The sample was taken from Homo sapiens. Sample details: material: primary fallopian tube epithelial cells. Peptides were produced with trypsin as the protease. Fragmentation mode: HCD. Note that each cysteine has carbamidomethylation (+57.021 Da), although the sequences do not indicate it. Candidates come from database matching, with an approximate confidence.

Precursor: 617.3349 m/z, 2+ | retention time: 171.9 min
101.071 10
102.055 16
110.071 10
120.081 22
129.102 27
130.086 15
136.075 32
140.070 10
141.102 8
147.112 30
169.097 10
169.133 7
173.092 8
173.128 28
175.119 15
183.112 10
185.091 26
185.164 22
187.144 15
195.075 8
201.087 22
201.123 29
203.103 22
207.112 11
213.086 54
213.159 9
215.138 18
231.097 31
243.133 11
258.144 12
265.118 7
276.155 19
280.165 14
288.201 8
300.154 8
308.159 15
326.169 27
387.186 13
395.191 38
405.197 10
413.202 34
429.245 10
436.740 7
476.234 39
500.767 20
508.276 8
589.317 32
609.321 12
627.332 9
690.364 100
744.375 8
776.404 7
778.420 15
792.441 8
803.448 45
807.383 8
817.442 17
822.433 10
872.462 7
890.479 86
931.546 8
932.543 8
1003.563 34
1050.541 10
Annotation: 147.112 y1, 276.155 y2, 405.197 y3, 476.234 y4, 589.317 y5, 690.364 y6, 803.448 y7, 890.479 y8, 1003.563 y9, 231.097 b2, 129.102 y1-H2O, 130.086 y1-NH3, 258.144 y2-H2O, 387.186 y3-H2O, 872.462 y8-H2O, 436.740 y8-H2O²⁺, 213.086 b2-H2O, 326.169 b3-H2O, 413.202 b4-H2O, 627.332 b6-H2O, 102.055 a1, 203.103 a2, 173.092 int AE-CO, 173.128 int LS-CO, 183.112 int LS-H2O, 187.144 int TL-CO, 201.087 int AE, 201.123 int LS, 215.138 int TL
Match: ETLSLTLAEEK (confidence 99%)
Mass error: +4.3 ppm
Bonds covered: 9 of 10
Taxon: Homo sapiens